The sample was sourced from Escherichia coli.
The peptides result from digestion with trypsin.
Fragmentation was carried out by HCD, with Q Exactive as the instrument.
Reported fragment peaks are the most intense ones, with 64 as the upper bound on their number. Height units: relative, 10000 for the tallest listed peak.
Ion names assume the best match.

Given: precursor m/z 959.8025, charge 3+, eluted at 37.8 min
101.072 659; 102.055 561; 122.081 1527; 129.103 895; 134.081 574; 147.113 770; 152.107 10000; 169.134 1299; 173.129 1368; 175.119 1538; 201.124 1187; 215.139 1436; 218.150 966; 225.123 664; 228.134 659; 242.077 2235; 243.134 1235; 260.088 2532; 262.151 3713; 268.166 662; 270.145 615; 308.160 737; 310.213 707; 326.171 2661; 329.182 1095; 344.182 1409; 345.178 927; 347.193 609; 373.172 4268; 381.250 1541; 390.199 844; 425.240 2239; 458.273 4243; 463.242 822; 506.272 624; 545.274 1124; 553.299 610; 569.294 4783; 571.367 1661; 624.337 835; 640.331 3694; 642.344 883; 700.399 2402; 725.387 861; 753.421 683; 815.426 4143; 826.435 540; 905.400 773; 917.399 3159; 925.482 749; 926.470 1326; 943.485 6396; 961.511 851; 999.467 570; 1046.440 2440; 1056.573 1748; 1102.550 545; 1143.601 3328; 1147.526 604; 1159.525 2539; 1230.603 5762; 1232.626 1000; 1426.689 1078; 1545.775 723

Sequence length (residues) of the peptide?
A total of 26 residues.

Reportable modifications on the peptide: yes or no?
Reportable modification: yes; crotonylation on K24.

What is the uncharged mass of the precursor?
2876.386 Da, obtained as 3 × (m/z − 1.00728).

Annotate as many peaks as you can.
175.119,y(1)
262.151,y(2)
458.273,y(3)
700.399,y(5)
815.426,y(6)
943.485,y(7)
1056.573,y(8)
1143.601,y(9)
1545.775,y(13)
243.134,b(2)
344.182,b(3)
642.344,b(6)
925.482,y(7)-H2O
463.242,y(7)-H2O(2+)
225.123,b(2)-H2O
326.171,b(3)-H2O
425.240,b(4)-H2O
553.299,b(5)-H2O
624.337,b(6)-H2O
725.387,b(7)-H2O
826.435,b(8)-H2O
102.055,a(1)
215.139,a(2)
173.129,int(TV-CO)
201.124,int(TV)
228.134,int(VQ)
310.213,int(IK(+68.03))
329.182,int(TVQ)
101.072,immonium Q

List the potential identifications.
ELTVQATTGTNSESDLSSIQDEIK(+68.03)SR
Chance of being right: 0.99